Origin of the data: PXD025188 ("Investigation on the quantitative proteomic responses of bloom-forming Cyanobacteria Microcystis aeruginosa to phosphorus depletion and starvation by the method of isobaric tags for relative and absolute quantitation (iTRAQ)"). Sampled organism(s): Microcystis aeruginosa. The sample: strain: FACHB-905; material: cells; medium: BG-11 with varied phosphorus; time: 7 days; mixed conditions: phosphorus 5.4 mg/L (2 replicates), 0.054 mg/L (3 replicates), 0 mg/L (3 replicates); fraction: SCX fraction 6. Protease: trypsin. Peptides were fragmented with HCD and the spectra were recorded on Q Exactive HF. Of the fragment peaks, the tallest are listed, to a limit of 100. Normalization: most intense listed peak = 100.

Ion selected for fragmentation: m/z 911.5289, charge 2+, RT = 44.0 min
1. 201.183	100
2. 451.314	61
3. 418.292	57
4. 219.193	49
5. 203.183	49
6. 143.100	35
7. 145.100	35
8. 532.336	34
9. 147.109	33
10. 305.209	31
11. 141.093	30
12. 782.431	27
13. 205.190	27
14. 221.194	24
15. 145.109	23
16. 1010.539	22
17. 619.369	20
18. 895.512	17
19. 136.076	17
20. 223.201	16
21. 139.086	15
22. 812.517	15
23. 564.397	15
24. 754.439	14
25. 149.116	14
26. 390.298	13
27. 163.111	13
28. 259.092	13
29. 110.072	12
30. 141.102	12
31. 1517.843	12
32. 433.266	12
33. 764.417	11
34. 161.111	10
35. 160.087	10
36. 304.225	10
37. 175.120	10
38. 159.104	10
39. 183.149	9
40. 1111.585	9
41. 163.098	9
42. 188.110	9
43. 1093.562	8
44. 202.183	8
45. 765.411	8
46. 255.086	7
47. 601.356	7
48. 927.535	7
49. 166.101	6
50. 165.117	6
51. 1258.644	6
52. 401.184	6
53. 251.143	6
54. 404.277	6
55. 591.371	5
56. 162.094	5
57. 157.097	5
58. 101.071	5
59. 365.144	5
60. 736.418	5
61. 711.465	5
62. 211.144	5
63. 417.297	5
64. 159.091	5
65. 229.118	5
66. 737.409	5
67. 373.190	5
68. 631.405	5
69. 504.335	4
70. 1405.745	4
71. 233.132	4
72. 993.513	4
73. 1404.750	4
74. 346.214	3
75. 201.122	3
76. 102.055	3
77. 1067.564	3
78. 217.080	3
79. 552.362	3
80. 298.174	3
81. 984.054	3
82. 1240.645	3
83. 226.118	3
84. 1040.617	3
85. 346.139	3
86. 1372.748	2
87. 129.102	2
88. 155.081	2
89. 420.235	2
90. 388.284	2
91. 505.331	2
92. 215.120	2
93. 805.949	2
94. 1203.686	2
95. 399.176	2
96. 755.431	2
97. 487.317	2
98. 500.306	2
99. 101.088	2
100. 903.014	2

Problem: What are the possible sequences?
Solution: (+304.21)-LNSYIDTFLK(+304.21) (confident, 99%)

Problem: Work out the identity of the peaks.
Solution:
- imm Y, 136.076
- tag ion, 305.209
- int NSY, 365.144
- a1+, 390.298
- b1+, 418.292
- y1+, 451.314
- a2+, 504.335
- b2+, 532.336
- y2+, 564.397
- a3+, 591.371
- b3-H2O+, 601.356
- b3+, 619.369
- y3+, 711.465
- a4+, 754.439
- b4-H2O+, 764.417
- b4-NH3+, 765.411
- b4+, 782.431
- y4+, 812.517
- b5+, 895.512
- precursor-NH3++, 903.014
- y5+, 927.535
- b6-NH3+, 993.513
- b6+, 1010.539
- y6+, 1040.617
- b7-H2O+, 1093.562
- b7+, 1111.585
- y7+, 1203.686
- b8-H2O+, 1240.645
- b8+, 1258.644
- y9+, 1404.750
- y9+ iso1, 1405.745

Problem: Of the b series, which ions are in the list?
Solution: b1, b2, b3, b4, b5, b6, b7 and b8.